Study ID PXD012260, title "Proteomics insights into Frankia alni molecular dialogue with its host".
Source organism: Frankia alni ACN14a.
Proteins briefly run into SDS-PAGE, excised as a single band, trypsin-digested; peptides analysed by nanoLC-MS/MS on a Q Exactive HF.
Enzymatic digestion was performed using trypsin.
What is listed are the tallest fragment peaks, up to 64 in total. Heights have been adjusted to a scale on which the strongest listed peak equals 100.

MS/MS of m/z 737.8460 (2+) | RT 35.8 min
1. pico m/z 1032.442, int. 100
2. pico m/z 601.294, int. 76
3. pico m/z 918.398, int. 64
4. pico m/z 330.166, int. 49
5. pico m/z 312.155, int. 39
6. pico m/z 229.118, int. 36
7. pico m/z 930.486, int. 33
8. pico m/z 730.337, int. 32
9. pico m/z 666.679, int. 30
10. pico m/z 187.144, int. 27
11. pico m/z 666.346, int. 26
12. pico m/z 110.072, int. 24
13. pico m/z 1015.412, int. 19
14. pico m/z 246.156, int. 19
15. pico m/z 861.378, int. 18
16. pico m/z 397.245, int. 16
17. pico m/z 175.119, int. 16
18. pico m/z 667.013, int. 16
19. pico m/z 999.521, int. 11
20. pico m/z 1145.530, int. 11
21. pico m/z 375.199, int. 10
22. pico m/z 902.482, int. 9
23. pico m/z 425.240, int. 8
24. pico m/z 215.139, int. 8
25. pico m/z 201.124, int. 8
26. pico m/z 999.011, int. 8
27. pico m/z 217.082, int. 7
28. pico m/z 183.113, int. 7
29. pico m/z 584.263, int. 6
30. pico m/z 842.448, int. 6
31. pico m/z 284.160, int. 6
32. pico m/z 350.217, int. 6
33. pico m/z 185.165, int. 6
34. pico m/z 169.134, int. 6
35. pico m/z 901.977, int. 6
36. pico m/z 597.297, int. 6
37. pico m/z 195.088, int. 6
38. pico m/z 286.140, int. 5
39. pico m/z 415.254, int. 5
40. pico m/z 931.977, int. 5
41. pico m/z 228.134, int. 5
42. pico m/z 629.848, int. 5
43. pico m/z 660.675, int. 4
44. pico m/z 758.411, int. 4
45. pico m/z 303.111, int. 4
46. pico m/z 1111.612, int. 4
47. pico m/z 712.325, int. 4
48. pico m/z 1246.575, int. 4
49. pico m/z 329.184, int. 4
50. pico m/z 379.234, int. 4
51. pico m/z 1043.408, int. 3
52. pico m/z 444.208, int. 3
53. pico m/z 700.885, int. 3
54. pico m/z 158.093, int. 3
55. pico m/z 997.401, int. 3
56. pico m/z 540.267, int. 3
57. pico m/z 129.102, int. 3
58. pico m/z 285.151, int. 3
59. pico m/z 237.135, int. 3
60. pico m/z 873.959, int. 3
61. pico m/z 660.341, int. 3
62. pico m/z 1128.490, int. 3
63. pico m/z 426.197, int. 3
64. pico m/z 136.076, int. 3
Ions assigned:
* 175.119 = y1
* 246.156 = y2
* 375.199 = y3
* 601.294 = y5
* 730.337 = y6
* 861.378 = y7
* 918.398 = y8
* 1032.442 = y9
* 1145.530 = y10
* 1246.575 = y11
* 229.118 = b2
* 330.166 = b3
* 158.093 = y1-NH3
* 584.263 = y5-NH3
* 712.325 = y6-H2O
* 1015.412 = y9-NH3
* 1128.490 = y10-NH3
* 312.155 = b3-H2O
* 425.240 = b4-H2O
* 540.267 = b5-NH3
* 201.124 = a2
* 187.144 = TI-CO internal
* 215.139 = TI internal
* 217.082 = DT internal
* 228.134 = IN internal
* 303.111 = NGM internal
* 329.184 = TIN internal
* 444.208 = DTIN internal
First choice: LDTINGMEPEEAR
Assignment confidence: very strong
Modified residues: none; Precursor error: +0.3 ppm; Cleavages seen: 10 of 12; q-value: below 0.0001; Precursor neutral mass: 1473.677 Da; Order not fixed by the main ion series: L1-D2, P9-E10